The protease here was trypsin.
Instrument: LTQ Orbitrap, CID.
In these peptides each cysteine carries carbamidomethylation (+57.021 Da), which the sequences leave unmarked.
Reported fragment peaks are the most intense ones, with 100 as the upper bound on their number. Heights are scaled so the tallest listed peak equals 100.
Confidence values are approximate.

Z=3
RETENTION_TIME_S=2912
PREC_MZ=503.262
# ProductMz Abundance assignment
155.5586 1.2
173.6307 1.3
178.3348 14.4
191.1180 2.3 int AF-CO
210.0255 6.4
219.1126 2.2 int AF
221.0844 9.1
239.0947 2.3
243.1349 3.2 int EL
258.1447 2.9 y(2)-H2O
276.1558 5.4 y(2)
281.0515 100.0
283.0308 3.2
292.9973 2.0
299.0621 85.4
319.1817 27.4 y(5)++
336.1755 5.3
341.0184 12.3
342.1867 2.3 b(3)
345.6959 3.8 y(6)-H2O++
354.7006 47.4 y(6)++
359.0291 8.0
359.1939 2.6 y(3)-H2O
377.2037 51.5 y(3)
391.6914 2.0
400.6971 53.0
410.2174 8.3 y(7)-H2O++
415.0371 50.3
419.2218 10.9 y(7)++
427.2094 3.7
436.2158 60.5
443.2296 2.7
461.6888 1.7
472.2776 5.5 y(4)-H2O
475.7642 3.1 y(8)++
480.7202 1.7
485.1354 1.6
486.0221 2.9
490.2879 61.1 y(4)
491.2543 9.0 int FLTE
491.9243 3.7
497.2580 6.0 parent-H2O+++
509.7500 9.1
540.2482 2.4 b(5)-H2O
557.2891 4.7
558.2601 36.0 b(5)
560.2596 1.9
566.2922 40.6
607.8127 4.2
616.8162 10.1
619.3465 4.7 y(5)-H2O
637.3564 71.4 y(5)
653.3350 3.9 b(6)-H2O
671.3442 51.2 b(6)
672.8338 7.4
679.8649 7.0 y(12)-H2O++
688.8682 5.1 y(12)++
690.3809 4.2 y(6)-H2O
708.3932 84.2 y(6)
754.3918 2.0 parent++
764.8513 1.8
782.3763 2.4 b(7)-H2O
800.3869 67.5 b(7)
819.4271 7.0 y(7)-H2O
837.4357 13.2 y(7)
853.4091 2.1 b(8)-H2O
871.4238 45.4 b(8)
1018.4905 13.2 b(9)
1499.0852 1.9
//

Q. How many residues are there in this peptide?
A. Peptide length = 13 residues.

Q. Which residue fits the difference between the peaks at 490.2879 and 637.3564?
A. Between the peaks lies a gap of 147.0685, matching phenylalanine (F), for which the residue mass is 147.0684.

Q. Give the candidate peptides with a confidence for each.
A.
- MPISELEAFLTEK, 99%

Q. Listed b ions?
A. b3, b5, b6, b7, b8 and b9.

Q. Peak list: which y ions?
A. y2, y3, y4, y5, y6, y7, y8 and y12.

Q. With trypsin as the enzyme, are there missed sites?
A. There are none.

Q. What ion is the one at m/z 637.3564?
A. The peak at m/z 637.3564 belongs to y(5), i.e. the last 5 residues (FLTEK), charge 1+.